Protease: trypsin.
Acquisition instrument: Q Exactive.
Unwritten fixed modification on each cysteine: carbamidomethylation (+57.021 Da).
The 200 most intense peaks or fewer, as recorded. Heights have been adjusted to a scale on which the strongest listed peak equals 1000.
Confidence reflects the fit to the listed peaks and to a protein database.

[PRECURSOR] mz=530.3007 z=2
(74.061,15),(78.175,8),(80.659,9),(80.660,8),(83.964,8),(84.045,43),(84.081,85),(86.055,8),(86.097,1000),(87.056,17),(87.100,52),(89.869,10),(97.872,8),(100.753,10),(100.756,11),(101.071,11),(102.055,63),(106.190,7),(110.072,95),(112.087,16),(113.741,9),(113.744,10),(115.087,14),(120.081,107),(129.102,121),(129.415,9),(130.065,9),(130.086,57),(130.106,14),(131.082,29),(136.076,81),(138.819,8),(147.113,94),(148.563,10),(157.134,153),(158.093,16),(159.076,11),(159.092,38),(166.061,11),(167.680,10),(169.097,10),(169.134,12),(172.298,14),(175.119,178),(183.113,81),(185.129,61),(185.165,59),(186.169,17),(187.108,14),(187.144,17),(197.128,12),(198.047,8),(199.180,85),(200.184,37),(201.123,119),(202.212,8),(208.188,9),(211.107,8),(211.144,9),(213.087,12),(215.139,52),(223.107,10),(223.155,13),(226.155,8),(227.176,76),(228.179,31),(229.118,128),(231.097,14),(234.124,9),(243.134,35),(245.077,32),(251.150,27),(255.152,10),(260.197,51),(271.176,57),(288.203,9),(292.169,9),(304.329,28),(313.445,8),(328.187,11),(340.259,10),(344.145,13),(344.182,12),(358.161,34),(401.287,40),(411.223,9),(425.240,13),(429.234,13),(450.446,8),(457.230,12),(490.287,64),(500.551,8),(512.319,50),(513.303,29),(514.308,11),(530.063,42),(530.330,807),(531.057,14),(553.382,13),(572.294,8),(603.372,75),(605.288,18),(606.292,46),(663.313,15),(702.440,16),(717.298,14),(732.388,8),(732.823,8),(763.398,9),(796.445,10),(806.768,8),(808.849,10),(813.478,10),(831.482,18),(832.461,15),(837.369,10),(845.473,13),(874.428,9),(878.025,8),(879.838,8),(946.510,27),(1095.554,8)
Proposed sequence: LDEVITELK
Chance of being right: 99%
Mods: none; Formula: C47H82N10O17; Calculated monoisotopic mass: 1058.5859 Da; Error: +0.9 ppm; Intensity explained: 44%; Bonds covered: 7 of 8; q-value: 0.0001; Precursor neutral mass: 1058.587 Da
Peaks accounted for:
y1 147.113
y2 260.197
y4 490.287
y5 603.372
y6 702.440
y7 831.482
y8 946.510
b2 229.118
b3 358.161
b4 457.230
y1-H2O 129.102
y1-NH3 130.086
y7-H2O 813.478
b2-H2O 211.107
a2 201.123
a4 429.234
internal IT-CO 187.144
internal IT-H2O 197.128
internal TE-H2O 213.087
internal IT 215.139
internal TE 231.097
internal EL 243.134
internal DE 245.077
internal DEV 344.145
internal ITE 344.182
imm(T) 74.061
imm(E-H2O) 84.045
imm(K-NH3) 84.081
imm(L/I) 86.097
imm(E) 102.055
imm(L/I) 13C 87.100